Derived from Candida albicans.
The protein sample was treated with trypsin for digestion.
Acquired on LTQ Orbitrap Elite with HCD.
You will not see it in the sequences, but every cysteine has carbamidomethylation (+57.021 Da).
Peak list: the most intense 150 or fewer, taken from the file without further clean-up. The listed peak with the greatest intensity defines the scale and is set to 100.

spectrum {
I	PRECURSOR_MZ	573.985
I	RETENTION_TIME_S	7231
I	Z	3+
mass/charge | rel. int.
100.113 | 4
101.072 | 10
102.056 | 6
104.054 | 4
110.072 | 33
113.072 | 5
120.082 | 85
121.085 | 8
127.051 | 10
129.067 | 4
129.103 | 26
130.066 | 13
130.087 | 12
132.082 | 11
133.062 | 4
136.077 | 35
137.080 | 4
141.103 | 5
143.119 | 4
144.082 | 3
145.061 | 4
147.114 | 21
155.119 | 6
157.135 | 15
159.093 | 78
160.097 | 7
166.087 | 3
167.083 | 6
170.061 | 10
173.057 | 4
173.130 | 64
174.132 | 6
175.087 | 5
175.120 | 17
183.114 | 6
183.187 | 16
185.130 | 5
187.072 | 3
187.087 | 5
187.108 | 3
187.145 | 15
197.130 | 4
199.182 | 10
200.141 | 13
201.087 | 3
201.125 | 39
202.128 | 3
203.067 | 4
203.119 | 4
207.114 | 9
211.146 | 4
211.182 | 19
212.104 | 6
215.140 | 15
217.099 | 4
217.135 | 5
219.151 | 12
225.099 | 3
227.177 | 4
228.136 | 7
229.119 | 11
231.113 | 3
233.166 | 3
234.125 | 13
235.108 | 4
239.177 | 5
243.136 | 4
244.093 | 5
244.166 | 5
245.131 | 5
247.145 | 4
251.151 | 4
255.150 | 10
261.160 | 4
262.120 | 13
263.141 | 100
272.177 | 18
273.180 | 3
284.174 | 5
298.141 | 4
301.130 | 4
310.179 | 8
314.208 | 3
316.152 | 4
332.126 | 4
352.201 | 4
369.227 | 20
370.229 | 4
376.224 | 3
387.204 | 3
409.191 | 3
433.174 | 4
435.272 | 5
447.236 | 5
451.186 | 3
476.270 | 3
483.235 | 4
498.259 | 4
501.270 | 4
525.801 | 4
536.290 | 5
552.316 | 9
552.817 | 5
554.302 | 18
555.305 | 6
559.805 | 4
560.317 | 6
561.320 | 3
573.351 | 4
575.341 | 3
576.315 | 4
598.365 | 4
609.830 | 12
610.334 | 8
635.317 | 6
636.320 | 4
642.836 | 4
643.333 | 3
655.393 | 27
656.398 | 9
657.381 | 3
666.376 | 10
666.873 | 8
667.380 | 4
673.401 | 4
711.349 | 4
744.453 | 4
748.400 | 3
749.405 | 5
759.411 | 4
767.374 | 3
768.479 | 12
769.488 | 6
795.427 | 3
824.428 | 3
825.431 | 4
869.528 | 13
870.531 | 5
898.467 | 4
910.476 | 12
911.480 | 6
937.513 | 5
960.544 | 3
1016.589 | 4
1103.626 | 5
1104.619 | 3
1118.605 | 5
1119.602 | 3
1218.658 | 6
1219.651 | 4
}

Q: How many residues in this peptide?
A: Residues: 14.

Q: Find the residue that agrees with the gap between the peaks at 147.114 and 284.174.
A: Subtraction gives 137.060, which matches the residue mass of histidine (H) (137.059).

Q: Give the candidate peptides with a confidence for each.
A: NFNILPNYALLYHK - high

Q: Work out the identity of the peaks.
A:
147.11	y1
284.17	y2
447.24	y3
560.32	y4
673.40	y5
744.45	y6
1118.61	y9
559.81	y9++
262.12	b2
129.10	y1-H2O
130.09	y1-NH3
795.43	b7-H2O
234.13	a2
110.07	H immonium
120.08	F immonium
136.08	Y immonium
121.09	F immonium iso1
137.08	Y immonium iso1
561.32	y4 iso1
1119.60	y9 iso1

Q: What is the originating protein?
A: Uncharacterized protein (CAALFM_C503300CA, A0A1D8PNM5), residues 582 to 595.

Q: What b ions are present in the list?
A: b2.

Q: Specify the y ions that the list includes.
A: y1, y2, y3, y4, y5, y6 and y9.

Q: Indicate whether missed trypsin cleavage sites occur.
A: No missed sites.